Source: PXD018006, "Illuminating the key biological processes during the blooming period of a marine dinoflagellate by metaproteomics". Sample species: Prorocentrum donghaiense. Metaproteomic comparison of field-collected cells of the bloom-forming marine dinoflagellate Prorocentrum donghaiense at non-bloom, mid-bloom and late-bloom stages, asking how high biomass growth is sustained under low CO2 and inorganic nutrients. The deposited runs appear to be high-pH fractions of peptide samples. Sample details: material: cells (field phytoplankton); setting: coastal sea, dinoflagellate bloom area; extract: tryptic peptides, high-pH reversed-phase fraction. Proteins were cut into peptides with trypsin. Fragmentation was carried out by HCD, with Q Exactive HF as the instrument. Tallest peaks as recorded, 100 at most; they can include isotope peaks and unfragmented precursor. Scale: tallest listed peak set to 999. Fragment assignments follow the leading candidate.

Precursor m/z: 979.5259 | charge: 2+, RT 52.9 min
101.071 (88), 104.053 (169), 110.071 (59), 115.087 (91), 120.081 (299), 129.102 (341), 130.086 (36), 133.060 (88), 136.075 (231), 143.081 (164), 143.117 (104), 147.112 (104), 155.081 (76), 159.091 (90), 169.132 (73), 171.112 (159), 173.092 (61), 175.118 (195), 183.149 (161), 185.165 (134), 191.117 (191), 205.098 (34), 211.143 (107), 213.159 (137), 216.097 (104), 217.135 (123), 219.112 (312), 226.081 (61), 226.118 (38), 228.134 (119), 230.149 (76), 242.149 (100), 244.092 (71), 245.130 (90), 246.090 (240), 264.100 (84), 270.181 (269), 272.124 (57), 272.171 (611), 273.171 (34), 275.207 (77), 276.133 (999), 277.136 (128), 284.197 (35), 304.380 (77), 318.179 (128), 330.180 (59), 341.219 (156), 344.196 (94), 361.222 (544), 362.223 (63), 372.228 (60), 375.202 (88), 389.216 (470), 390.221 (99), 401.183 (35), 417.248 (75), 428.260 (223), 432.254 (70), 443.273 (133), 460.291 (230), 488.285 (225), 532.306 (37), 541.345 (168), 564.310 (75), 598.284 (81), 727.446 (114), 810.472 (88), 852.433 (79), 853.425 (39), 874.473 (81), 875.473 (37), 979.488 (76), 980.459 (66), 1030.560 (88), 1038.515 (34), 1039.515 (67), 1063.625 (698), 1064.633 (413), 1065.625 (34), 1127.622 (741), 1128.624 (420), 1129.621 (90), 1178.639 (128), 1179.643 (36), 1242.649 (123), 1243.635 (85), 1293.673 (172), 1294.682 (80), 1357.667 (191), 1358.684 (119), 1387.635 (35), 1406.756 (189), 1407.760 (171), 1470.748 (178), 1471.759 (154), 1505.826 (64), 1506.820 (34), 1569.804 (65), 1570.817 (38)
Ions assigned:
104.053	imm. M
120.081	imm. F
143.117	int GL-CO
155.081	int PG
171.112	int GL
175.118	y1
185.165	int LV-CO
191.117	a2
205.098	int FG
213.159	int LV
219.112	b2
270.181	int GLV
272.171	y2
276.133	b3
277.136	b3 M+1
318.179	int FGL
361.222	a4
362.223	a4 M+1
389.216	b4
390.221	b4 M+1
401.183	int PGVM[+15.9949]
417.248	int FGLV
428.260	y4
460.291	a5
488.285	b5
541.345	y5
564.310	y11++
727.446	y7
874.473	y8
875.473	y8 M+1
1030.560	y10
1063.625	y11-CH4SO
1064.633	y11-CH4SO M+1
1127.622	y11
1128.624	y11 M+1
1129.621	y11 M+2
1242.649	y12
1293.673	y13-CH4SO
1294.682	y13-CH4SO M+1
1357.667	y13
1406.756	y14-CH4SO
1407.760	y14-CH4SO M+1
1470.748	y14
1471.759	y14 M+1
1505.826	y15-CH4SO
1506.820	y15-CH4SO M+1
1569.804	y15
1570.817	y15 M+1
Possible peptides: {"AFGLVLDDPGVM[+15.9949]SVLGVPR": 0.99}
Calculated mass: 1957.0343 Da
Mass error: +1.5 ppm
Share of listed intensity explained: 68%